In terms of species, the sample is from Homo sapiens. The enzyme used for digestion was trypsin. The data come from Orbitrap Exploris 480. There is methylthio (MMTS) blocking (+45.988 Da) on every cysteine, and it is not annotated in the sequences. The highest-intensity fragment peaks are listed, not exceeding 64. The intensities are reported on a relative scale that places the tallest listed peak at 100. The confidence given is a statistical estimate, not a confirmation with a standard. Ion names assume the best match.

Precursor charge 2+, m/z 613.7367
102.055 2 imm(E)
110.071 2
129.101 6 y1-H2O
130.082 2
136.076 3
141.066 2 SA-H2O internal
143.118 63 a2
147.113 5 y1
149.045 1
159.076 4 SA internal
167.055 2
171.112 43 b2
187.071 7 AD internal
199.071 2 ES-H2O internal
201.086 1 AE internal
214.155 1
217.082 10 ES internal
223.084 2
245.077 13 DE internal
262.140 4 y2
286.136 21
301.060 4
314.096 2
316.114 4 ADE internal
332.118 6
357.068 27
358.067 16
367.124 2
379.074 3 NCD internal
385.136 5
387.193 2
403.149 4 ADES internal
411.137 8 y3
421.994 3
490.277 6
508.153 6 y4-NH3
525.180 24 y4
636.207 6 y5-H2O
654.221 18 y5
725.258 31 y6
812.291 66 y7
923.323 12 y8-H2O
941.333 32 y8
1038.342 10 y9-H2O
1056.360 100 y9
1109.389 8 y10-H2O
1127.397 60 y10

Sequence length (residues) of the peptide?
11 residues in total.

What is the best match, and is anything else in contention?
VADESAENCDK
Estimated probability: 99%